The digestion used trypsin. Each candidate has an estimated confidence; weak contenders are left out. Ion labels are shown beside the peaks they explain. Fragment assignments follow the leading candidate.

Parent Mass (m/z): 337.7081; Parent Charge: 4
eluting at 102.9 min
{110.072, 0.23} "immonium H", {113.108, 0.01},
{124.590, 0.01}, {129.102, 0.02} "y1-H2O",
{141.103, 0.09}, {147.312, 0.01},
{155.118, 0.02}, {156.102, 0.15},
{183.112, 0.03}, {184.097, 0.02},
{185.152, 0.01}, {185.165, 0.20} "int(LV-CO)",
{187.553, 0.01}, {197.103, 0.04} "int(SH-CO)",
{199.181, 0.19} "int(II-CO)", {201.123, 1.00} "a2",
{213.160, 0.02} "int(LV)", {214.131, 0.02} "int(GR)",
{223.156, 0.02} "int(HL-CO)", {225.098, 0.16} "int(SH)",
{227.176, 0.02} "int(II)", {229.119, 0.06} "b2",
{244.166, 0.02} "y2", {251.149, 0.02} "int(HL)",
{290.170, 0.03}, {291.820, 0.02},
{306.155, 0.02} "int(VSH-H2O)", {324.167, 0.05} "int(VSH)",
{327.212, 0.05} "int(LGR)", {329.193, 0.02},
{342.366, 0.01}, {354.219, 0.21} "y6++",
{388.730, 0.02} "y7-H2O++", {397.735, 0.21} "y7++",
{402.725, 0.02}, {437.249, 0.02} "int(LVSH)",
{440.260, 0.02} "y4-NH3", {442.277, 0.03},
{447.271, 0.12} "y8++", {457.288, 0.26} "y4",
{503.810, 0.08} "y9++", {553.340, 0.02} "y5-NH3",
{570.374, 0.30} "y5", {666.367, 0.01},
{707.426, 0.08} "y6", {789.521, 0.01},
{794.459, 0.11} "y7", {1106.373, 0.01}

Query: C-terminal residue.
It is lysine (K).

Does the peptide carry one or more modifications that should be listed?
None to report.

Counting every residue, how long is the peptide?
12 residues long.

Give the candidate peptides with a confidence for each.
DIILVSHLGRPK (prob. 99%)

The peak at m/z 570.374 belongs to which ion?
Peak at m/z 570.374, assigned y5: the last 5 residues (LGRPK), charge 1+.